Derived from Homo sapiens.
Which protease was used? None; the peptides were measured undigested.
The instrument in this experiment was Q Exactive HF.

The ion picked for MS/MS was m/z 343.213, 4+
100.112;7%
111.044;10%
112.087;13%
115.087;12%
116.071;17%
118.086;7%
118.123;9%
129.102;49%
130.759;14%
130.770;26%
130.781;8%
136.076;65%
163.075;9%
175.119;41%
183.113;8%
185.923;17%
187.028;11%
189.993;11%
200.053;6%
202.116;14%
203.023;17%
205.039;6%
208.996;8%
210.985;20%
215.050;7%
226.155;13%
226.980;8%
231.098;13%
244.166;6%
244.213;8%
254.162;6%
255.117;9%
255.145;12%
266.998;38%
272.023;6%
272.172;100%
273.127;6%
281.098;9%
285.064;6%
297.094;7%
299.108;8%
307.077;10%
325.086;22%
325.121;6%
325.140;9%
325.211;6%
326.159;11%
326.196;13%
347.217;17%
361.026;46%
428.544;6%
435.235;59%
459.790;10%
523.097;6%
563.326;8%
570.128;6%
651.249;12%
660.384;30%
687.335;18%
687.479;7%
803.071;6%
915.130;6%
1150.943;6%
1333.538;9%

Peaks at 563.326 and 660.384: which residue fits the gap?
Gap: 97.058 | Match: proline (P) | Residue mass: 97.053

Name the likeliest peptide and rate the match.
{"RLRRQPKYPR": "confident"}

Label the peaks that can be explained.
112.09	immonium R-NH3
136.08	immonium Y
175.12	y1
254.16	y2-H2O
255.15	y2-NH3
272.17	y2
347.22	b5-NH3^2
435.24	y3
459.79	b7-NH3^2
563.33	y4
660.38	y5